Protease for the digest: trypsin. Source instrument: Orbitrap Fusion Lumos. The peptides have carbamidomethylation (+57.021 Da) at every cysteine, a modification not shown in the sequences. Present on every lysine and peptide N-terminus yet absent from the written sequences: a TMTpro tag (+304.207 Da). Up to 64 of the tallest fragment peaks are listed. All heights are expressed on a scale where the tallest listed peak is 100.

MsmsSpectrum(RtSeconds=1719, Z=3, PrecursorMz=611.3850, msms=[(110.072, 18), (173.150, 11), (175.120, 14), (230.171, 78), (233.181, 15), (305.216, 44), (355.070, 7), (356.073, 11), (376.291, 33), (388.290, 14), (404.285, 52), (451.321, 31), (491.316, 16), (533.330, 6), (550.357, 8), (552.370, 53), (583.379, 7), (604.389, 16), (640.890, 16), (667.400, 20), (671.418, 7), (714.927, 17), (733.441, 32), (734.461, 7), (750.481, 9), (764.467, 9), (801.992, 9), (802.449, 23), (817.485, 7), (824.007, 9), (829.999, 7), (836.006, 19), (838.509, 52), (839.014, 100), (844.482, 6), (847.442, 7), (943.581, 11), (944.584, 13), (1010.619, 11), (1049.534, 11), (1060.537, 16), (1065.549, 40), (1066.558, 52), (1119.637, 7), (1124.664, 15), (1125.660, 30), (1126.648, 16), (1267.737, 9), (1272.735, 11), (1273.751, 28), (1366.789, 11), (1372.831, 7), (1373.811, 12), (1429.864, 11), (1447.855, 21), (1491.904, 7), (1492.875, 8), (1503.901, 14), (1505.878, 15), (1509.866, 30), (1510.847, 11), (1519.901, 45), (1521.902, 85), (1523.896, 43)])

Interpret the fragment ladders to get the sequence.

The 3+ precursor at m/z 611.3850 corresponds to a neutral mass of 1831.133 Da.

y ladder, read from the C-terminal end, beginning with water plus a proton (19.018):
y1 451.321: +432.303 = K(+304.21)
y2 552.370: +101.049 = T
y3 667.400: +115.030 = D
Mass difference, last y ion to MH+: 1164.74 = a gap of unknown composition

b series, read from the N-terminus, starting from a proton (1.007):
b1 404.285: +403.278 = V with the terminal +304.21
b2 491.316: +87.031 = S
b4 733.441: +242.125 = a gap (could be E + L/I, in either order)

Joining the ladders at b 733.441 and y 667.400: 432.31 = K(+304.21)

Sequence with mass gaps: VS[242.125 Da]KDTK.

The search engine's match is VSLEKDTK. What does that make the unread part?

LE accounts for the 242.125 gap (calc. 242.127).
Its calculated mass is 1831.124 Da, and the precursor gives 1831.133.

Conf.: 99%
Ions assigned:
ion	m/z
y2	552.37
b1	404.29
cleaved tag	305.22
a1	376.29
b4	733.44
y1	451.32
y3	667.40
y7²⁺	714.93
b6²⁺	640.89
b2	491.32
y4²⁺	550.36
y6²⁺	671.42
b5²⁺	583.38